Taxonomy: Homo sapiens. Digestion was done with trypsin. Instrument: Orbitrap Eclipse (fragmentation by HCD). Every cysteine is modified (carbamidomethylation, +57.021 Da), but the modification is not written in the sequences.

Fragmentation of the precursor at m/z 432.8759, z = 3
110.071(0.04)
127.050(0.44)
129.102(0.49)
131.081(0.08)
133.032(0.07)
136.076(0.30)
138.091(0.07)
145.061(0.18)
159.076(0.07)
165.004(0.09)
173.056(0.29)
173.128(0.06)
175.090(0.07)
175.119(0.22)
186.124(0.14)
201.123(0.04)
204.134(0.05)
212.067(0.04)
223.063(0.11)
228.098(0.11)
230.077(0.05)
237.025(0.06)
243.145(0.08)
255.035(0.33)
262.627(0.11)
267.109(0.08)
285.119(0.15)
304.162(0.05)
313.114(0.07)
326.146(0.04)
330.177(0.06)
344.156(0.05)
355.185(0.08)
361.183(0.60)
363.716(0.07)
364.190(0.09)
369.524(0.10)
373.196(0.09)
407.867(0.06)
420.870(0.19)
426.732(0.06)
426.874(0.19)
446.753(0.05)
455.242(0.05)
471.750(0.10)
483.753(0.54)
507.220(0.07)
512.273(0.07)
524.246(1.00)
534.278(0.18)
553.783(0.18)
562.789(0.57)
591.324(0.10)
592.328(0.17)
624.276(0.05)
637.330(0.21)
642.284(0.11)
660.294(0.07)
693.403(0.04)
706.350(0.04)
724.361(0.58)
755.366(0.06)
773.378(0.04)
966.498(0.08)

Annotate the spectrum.
175.119 y1, 304.162 y2, 361.183 y3, 524.246 y4, 262.627 y4++, 637.330 y5, 724.361 y6, 426.732 y7++, 455.242 y8++, 966.498 y9, 483.753 y9++, 534.278 y10++, 562.789 y11++, 173.056 b2, 230.077 b3, 660.294 b8, 773.378 b9, 344.156 y3-NH3, 507.220 y4-NH3, 706.350 y6-H2O, 553.783 y11-H2O++, 212.067 b3-H2O, 313.114 b4-H2O, 642.284 b8-H2O, 755.366 b9-H2O, 145.061 a2, 426.874 precursor-H2O+++, 131.081 int(GT-CO), 159.076 int(GT), 173.128 int(SI-CO), 186.124 int(GK), 201.123 int(SI), 243.145 int(GGK), 330.177 int(GGKS), 136.076 Imm-Y

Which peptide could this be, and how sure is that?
{"GDGTGGKSIYGER": "near certain"}